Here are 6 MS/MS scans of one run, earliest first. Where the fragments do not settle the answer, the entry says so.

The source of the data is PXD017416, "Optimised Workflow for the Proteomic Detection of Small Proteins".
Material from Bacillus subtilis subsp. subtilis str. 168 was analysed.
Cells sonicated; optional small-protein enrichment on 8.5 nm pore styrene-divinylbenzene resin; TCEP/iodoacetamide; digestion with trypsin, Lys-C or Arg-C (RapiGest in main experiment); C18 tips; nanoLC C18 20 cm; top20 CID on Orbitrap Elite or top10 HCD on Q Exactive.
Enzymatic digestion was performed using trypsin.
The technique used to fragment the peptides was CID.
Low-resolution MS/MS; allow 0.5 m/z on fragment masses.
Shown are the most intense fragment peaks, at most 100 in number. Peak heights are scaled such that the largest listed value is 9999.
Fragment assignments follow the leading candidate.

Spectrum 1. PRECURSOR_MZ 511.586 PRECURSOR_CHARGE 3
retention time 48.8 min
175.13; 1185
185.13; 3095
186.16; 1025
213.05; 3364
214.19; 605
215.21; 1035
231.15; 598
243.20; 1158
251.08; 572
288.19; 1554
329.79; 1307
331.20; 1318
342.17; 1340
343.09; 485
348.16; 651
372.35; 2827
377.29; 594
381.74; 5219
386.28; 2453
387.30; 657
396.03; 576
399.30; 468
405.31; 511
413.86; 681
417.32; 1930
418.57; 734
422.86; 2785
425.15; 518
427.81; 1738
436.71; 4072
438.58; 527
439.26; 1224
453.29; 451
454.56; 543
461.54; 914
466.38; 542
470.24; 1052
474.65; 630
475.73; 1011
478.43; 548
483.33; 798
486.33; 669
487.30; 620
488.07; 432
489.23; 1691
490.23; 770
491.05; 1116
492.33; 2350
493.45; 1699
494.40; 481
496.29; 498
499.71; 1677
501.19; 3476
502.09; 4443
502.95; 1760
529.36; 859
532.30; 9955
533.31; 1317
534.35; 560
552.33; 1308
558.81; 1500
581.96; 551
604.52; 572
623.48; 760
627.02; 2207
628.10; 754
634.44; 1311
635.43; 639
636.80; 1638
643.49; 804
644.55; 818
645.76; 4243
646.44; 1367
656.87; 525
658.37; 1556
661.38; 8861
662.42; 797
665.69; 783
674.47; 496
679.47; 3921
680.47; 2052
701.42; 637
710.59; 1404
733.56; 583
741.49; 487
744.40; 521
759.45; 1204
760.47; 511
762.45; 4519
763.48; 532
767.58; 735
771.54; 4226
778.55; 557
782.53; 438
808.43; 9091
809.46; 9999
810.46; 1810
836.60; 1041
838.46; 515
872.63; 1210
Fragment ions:
175.13	y1
288.19	y2
417.32	y3
532.30	y4
661.38	y5
331.20	y5 2+
762.45	y6
381.74	y6 2+
581.96	y10 2+
645.76	y11 2+
710.59	y12 2+
243.20	b2
486.33	b4
658.37	b6
329.79	b6 2+
771.54	b7
386.28	b7 2+
872.63	b8
436.71	b8 2+
501.19	b9 2+
558.81	b10 2+
623.48	b11 2+
399.30	y3-H2O
427.81	b8-H2O 2+
492.33	b9-H2O 2+
215.21	a2
533.31	y4 M+1
662.42	y5 M+1
763.48	y6 M+1
Candidate sequences: {"LEKN(+0.98)GDITEDELR": "95%"}
Calculated monoisotopic mass: 1531.7366 Da
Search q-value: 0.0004
Measured neutral mass: 1531.736 Da

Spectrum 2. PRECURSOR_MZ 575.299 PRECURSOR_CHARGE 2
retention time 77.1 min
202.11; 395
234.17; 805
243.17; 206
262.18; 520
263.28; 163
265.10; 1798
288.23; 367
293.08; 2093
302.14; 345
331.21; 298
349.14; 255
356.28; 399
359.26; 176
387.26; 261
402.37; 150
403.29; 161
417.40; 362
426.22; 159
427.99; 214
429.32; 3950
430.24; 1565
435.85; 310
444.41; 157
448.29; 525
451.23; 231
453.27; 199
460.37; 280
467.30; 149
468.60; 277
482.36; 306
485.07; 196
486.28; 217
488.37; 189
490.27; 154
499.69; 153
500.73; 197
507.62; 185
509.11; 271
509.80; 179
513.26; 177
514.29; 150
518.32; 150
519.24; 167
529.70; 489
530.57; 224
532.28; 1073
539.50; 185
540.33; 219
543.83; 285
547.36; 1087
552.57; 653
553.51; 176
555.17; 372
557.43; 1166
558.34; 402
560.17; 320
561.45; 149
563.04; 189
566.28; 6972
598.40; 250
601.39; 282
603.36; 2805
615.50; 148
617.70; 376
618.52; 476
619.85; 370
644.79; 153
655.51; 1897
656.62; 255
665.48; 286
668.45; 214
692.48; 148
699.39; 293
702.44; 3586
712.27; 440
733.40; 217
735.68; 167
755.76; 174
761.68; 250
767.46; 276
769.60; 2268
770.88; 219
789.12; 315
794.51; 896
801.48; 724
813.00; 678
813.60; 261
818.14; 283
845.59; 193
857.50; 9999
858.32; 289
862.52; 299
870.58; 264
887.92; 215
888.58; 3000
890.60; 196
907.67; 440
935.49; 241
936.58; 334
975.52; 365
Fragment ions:
288.23	y2
417.40	y3
532.28	y4
603.36	y5
702.44	y6
801.48	y7
888.58	y8
262.18	b2
349.14	b3
448.29	b4
547.36	b5
618.52	b6
733.40	b7
862.52	b8
975.52	b9
870.58	y8-H2O
331.21	b3-H2O
234.17	a2
566.28	precursor-H2O 2+
Candidate sequences: {"(+57.02)-GFSVVADEIR": "75%", "something unlisted": "25%"}
Measured neutral mass: 1148.583 Da

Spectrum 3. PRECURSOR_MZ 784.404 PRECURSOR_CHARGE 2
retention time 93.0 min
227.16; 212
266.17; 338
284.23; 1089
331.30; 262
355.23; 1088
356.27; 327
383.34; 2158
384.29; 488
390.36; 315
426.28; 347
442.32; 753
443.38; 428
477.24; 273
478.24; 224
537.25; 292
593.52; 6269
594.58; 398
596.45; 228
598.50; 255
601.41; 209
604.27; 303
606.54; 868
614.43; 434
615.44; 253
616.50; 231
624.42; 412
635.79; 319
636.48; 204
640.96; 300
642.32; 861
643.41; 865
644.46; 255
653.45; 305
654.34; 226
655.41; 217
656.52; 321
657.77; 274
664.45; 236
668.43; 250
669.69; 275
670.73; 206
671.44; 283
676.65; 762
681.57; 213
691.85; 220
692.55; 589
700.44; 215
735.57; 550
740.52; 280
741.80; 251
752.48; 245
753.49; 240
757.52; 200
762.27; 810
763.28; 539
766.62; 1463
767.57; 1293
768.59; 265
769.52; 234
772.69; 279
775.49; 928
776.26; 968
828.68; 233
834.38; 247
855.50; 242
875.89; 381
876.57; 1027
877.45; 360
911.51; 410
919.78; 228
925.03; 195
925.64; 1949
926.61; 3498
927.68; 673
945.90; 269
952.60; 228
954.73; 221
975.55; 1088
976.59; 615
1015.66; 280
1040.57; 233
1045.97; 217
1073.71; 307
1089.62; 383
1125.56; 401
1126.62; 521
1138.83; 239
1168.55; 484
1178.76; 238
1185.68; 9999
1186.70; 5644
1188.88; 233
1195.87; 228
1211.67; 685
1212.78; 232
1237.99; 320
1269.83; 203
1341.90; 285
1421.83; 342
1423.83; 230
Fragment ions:
390.36	y3
762.27	y6
876.57	y7
975.55	y8
1185.68	y10
227.16	b2
284.23	b3
383.34	b4
692.55	b7
1178.76	b11
1421.83	b13
266.17	b3-H2O
355.23	a4
593.52	b6 or y10 2+
775.49	precursor-H2O 2+
776.26	precursor-NH3 2+
384.29	b4 M+1
877.45	y7 M+1
976.59	y8 M+1
1186.70	y10 M+1
Candidate sequences: {"(+26.02)-ISGVPIVNNEEDQK": "90%"}
Calculated monoisotopic mass: 1566.7890 Da
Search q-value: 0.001
Measured neutral mass: 1566.793 Da

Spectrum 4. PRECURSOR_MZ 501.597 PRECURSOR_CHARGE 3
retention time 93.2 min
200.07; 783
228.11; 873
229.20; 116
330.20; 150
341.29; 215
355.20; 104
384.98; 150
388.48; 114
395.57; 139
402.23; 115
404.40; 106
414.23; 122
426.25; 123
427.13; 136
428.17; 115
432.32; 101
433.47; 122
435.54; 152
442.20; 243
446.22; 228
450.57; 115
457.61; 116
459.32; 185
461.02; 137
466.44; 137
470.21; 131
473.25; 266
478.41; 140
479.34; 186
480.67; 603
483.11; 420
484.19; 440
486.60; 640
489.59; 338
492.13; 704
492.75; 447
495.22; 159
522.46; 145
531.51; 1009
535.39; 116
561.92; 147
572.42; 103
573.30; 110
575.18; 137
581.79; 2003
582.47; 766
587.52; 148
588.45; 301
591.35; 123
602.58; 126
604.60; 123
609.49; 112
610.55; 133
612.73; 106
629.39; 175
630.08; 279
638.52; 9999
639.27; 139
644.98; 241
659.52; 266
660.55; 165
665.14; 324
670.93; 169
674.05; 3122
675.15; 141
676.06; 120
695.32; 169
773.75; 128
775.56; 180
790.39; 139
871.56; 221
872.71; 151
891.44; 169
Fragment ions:
588.45	y4
659.52	y5
446.22	y7 2+
531.51	y9 2+
581.79	y10 2+
638.52	y11 2+
674.05	y12 2+
228.11	b2
341.29	b3
200.07	a2
Candidate sequences: {"(+57.02)-VALTGLTMAEHFR": "85%", "something unlisted": "15%"}
Calculated monoisotopic mass: 1501.7711 Da
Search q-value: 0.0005
Measured neutral mass: 1501.769 Da

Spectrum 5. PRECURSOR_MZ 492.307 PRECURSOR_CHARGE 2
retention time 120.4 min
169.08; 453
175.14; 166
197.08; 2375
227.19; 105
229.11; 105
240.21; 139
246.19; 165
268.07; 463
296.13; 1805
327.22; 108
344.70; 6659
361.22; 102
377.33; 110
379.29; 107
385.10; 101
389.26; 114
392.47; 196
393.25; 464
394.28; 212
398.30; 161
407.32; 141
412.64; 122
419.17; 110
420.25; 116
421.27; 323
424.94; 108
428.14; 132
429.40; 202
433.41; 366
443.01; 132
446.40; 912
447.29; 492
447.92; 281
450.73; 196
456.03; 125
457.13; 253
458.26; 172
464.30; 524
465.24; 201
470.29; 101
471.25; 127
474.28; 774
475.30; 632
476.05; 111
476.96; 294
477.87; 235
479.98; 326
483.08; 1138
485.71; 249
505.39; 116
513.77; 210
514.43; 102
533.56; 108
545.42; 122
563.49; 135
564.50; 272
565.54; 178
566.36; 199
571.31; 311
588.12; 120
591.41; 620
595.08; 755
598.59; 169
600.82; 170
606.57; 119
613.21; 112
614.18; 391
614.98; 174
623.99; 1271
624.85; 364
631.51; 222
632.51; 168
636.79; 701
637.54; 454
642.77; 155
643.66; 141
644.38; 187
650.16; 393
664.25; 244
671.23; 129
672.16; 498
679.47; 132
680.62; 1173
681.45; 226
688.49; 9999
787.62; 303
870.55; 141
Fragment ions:
688.49	y6
344.70	y6 2+
787.62	y7
197.08	b2
296.13	b3
169.08	a2
464.30	a5
483.08	precursor-H2O 2+
Candidate sequences: {"(+26.02)-LGVPVVFAR": "85%", "something unlisted": "15%"}
Calculated monoisotopic mass: 982.5964 Da
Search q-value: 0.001
Measured neutral mass: 982.599 Da

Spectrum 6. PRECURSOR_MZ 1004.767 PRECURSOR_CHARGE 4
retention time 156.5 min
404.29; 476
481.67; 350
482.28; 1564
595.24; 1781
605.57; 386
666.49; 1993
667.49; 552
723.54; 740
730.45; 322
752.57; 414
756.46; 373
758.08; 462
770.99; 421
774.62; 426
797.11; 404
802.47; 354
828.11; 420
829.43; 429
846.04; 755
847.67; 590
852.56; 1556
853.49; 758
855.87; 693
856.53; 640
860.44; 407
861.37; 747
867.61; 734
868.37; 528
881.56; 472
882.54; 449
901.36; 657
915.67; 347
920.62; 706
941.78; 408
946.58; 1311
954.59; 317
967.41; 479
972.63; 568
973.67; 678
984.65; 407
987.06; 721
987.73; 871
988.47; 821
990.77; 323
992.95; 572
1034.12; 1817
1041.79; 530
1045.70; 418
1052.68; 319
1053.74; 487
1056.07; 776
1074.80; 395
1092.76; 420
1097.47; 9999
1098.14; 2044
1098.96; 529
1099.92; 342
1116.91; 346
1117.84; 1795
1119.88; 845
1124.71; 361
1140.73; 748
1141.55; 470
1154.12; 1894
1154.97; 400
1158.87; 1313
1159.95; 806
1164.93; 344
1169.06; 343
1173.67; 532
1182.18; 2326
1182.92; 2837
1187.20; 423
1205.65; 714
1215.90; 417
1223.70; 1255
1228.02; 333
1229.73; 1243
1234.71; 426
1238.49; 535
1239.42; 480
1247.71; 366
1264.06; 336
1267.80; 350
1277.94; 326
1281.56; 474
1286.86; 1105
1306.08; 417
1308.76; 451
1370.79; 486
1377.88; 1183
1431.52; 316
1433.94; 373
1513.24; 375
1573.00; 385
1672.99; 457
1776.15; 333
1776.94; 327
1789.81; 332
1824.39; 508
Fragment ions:
867.61	y8
1053.74	y10
1124.71	y11
1097.47	y21 2+
1182.18	y23 2+
482.28	b5
595.24	b6
666.49	b7
723.54	b8
852.56	b9
1229.73	y24-H2O 2+
987.73	b20-H2O 2+
1377.88	y26 2+ or b14
667.49	b7 M+1
853.49	b9 M+1
Candidate sequences: {"(+26.02)-IAAEAIAGEPAEIDYLGIPAVVFSEPELASVGYTEAQAK": "40%", "something unlisted": "60%"}
Measured neutral mass: 4015.039 Da